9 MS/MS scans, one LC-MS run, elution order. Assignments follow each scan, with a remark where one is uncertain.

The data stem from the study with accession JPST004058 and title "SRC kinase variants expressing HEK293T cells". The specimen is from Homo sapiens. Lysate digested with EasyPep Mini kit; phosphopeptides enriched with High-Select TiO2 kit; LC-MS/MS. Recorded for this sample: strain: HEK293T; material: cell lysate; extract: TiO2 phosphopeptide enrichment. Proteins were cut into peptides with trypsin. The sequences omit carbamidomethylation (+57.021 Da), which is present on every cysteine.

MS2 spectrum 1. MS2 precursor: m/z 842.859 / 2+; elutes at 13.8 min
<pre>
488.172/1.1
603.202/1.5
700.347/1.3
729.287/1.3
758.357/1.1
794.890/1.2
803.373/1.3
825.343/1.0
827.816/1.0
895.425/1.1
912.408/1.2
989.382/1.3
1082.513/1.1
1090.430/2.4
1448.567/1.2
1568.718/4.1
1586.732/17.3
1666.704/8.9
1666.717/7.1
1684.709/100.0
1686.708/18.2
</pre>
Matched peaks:
- 488.172: y4
- 603.202: y5 +D
- 989.382: y9
- 1090.430: y10 +T
- 1448.567: y13 +TQE
- 912.408: b8
- 1082.513: b10 +GL
- 1684.709: precursor
Best match: VHTQETSEGLDS(+79.97)SSK - long shot, 30% / VHTQETSEGLDSSS(+79.97)K - long shot, 30% / VHTQETSEGLDSS(+79.97)SK - long shot, 25%
These differ only in where the modification sits.
Neutral mass: 1683.703 Da

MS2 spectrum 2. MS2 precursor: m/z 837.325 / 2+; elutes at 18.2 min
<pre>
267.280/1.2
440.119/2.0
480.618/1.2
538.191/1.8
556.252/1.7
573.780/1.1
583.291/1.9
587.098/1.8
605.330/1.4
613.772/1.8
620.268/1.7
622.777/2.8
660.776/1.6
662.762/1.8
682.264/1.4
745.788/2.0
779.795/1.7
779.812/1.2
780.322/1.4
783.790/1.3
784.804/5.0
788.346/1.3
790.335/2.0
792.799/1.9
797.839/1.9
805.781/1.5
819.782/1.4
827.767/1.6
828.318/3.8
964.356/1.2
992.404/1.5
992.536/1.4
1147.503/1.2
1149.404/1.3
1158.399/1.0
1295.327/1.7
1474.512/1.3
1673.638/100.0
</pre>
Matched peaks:
- 682.264: y4
- 1147.503: y8
- 622.777: y9^2 +P
- 779.812: y11^2 +Y(+79.97)A
- 992.404: b8
- 613.772: y9-H2O^2
- 788.346: precursor-H3PO4^2
- 828.318: precursor-H2O^2
Best match: DY(+79.97)APPPRDY(+79.97)TYR - toss-up, 50% / DY(+79.97)APPPRDYTY(+79.97)R - long shot, 30% / DY(+79.97)APPPRDYT(+79.97)YR - long shot, 5%
These differ only in where the modification sits.
Neutral mass: 1672.635 Da

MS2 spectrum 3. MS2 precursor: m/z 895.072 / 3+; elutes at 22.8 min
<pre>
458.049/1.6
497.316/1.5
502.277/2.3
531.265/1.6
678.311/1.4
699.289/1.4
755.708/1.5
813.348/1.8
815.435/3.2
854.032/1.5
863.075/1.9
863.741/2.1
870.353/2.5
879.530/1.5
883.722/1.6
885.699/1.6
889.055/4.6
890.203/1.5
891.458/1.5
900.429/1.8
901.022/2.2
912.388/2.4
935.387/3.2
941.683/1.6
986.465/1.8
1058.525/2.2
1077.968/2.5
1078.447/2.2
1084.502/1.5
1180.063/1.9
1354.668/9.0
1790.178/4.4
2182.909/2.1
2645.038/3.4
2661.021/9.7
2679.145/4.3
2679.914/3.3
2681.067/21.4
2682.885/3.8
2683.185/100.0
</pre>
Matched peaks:
- 815.435: y7
- 1058.525: y9 +NE
- 1354.668: y12 +PQA
- 813.348: b15^2
- 870.353: b16^2 +N
- 2182.909: b20
- 889.055: precursor-H2O^3
- 2683.185: precursor
Best match: SGT(+79.97)PPRQGSITS(+79.97)PQANEQSVTPQR - long shot, 35% / S(+79.97)GTPPRQGSITS(+79.97)PQANEQSVTPQR - long shot, 30% / S(+79.97)GT(+79.97)PPRQGSITSPQANEQSVTPQR - long shot, 5% / other - long shot, 30%
These differ only in where the modification sits.
Neutral mass: 2682.194 Da

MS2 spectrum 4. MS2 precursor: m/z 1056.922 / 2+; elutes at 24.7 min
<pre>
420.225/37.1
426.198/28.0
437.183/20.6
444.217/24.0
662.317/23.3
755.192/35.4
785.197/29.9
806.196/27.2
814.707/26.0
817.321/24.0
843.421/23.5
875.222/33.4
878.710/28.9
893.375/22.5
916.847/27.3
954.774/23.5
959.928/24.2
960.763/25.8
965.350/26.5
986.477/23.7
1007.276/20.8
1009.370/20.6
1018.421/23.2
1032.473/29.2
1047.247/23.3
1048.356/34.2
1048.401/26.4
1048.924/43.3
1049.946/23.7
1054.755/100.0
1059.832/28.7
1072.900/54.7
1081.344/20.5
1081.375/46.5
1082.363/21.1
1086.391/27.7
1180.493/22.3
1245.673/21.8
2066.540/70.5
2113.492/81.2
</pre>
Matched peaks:
- 437.183: y3 +M(+15.99)DR
- 1081.375: y8
- 1032.473: b9
- 1048.401: precursor-NH3^2
Best match: TDM(+15.99)DNQIVVSDY(+79.97)AQM(+15.99)DR - toss-up, 60% / other - toss-up, 40%
Neutral mass: 2111.829 Da

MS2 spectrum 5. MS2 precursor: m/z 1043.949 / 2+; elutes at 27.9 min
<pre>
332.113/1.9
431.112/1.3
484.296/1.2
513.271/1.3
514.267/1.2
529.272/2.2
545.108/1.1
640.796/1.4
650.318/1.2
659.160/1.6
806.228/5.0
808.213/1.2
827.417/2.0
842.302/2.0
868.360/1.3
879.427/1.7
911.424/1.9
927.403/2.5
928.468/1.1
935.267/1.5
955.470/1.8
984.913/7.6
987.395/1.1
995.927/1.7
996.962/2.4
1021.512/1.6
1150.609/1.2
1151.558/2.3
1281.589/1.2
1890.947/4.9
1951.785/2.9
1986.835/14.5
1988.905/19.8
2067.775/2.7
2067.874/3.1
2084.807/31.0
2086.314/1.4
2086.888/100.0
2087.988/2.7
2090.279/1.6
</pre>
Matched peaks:
- 529.272: y4
- 827.417: y15^2
- 2086.888: precursor
Best match: S(+79.97)VS(+79.97)PSPSVLSEGRDEPQR - long shot, 35% / other - likely, 65%
Neutral mass: 2085.883 Da

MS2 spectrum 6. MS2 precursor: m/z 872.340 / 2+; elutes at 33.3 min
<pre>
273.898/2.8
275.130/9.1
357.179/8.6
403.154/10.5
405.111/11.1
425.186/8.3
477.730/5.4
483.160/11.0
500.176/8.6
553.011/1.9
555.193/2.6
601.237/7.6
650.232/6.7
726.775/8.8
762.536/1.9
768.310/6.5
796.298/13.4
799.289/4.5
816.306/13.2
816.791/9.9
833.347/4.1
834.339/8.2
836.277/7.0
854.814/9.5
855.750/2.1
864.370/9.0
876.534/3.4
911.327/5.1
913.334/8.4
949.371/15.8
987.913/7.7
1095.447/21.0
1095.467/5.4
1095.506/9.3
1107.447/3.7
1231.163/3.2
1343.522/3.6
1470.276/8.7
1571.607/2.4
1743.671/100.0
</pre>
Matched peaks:
- 833.347: y6
- 1095.447: y8 +FD
- 796.298: b6
- 911.327: b7 +D
- 601.237: y4-NH3
- 816.306: y6-NH3
- 726.775: y11-H2O^2
- 500.176: b4-H2O
- 768.310: a6
- 1743.671: precursor
- 405.111: internal CED
Best match: ICEDMFDSQEY(+79.97)VK - likely, 65% / ICEDMFDS(+79.97)QEYVK - long shot, 25%
These differ only in where the modification sits.
Neutral mass: 1742.665 Da

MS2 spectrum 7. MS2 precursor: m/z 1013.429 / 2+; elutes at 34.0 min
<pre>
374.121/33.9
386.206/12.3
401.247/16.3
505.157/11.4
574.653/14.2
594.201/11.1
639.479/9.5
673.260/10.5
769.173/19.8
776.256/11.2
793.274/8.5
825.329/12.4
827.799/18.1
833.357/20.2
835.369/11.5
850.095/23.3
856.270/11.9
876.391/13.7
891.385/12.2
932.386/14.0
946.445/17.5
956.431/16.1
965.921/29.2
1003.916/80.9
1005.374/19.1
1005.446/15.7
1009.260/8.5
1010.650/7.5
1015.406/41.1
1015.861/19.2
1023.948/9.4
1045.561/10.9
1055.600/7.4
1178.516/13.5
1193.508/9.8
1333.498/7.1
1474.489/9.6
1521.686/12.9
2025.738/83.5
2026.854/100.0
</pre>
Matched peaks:
- 833.357: y6
- 946.445: y7 +I
- 1521.686: y13
- 891.385: y15^2 +EM
- 374.121: b3 +DEE
- 505.157: b4 +M
- 793.274: b7 +SNS
- 1193.508: b11
Best match: DEEMSNSTSVIY(+79.97)SNLTR - toss-up, 55% / DEEMSNSTSVIYS(+79.97)NLTR - long shot, 25% / DEEMSNSTSVIYSNLT(+79.97)R - long shot, 10%
These differ only in where the modification sits.
Neutral mass: 2024.843 Da

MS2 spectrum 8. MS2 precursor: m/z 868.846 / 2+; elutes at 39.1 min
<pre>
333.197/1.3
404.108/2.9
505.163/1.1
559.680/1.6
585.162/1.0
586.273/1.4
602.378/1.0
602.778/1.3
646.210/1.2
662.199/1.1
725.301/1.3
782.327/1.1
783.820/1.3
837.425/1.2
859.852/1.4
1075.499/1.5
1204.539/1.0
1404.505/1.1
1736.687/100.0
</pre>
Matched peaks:
- 333.197: y2 +WK
- 602.378: y4 +RL
- 1075.499: y7 +ETY(+79.97)
- 1204.539: y8 +E
- 602.778: y8^2
- 782.327: y11^2 +DDE
- 404.108: b3 +(+42.01)-MDD
- 662.199: b5 +EE
- 646.210: b9^2
- 1404.505: b10 +L
- 859.852: precursor-H2O^2
- 1736.687: precursor
Best match: (+42.01)-MDDEEETY(+79.97)RLWK - very likely, 85% / (+42.01)-MDDEEET(+79.97)YRLWK - long shot, 5%
These differ only in where the modification sits.
Calculated monoisotopic mass: 1735.6801 Da
Share of listed intensity explained: 93%
Bond coverage: 7 of 11
Neutral mass: 1735.677 Da

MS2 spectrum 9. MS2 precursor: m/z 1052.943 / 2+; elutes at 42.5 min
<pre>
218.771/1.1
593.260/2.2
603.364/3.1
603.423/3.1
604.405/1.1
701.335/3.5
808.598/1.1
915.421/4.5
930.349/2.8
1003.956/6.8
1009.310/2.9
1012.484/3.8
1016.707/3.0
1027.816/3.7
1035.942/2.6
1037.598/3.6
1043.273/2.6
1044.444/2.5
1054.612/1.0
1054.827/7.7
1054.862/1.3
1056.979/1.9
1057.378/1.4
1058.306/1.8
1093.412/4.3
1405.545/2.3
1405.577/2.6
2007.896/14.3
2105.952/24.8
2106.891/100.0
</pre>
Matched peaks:
- 593.260: y5
- 1093.412: y8 +Y(+79.97)QE
- 701.335: b6
- 1012.484: b9 +PDV
- 603.364: b6-H3PO4
- 1003.956: precursor-H3PO4^2
- 1044.444: precursor-NH3^2
Best match: GILHLS(+79.97)PDVY(+79.97)QEMEASR - toss-up, 50% / GILHLS(+79.97)PDVYQEMEAS(+79.97)R - long shot, 10% / other - toss-up, 40%
These differ only in where the modification sits.
Neutral mass: 2103.871 Da